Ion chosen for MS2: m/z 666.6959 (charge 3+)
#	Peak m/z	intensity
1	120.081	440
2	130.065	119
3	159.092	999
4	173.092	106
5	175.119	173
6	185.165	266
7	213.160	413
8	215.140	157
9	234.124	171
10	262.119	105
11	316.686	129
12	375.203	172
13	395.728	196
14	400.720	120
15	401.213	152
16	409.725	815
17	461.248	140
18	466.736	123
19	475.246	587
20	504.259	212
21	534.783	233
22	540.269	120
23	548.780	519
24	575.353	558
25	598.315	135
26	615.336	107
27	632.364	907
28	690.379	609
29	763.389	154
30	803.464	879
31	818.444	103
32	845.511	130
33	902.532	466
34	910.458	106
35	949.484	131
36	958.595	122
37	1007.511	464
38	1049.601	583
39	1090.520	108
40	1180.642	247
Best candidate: QIRPHWMFVLDSLLSR
Estimated probability: 0.99
Calculated monoisotopic mass: 1997.0669 Da; Precursor error: -0.5 ppm; Protein's organism: Homo sapiens
Fragment ions: 175.119 is y1; 575.353 is y5; 690.379 is y6; 803.464 is y7; 902.532 is y8; 1049.601 is y9; 1180.642 is y10; 632.364 is b5; 316.686 is b5++; 818.444 is b6; 409.725 is b6++; 949.484 is b7; 475.246 is b7++; 548.780 is b8++; 598.315 is b9++; 615.336 is b5-NH3; 400.720 is b6-H2O++; 401.213 is b6-NH3++; 466.736 is b7-NH3++; 540.269 is b8-NH3++; 185.165 is internal VL-CO; 213.160 is internal VL; 120.081 is imm. F; 159.092 is imm. W

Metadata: Organism: Homo sapiens. Cleaved with trypsin. Fragmentation by HCD.